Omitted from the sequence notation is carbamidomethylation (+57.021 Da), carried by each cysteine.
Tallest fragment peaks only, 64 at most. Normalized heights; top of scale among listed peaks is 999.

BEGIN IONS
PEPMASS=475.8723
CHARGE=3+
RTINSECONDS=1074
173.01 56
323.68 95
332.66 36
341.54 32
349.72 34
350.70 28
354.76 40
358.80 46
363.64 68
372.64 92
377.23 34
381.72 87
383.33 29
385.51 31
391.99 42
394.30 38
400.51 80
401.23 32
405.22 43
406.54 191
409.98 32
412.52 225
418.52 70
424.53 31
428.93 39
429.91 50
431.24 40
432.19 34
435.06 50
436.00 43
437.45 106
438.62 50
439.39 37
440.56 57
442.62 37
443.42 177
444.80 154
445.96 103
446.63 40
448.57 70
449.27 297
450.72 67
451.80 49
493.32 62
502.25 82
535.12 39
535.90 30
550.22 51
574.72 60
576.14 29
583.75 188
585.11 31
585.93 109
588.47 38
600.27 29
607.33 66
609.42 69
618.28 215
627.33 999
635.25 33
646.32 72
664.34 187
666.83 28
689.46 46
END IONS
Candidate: GDSYHTTGGTNGMK
Conf.: confident, 99%
Monoisotopic mass: 1424.5990 Da | Explained intensity: 44% | Cleavages seen: 7 of 13 | Order not fixed by the main ion series: G1-D2, H5-T7, N11-K14
Peaks accounted for:
b2: 173.01
y7-H2O++: 323.68
b7-H2O++: 372.64
b7++: 381.72
y4: 449.27
y10++: 502.25
y5: 550.22
y11++: 583.75
y6: 607.33
y12-H2O++: 618.28
y12++: 627.33
y7: 664.34

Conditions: Protease for the digest: trypsin. Expect fragment mass errors of up to 0.5 m/z.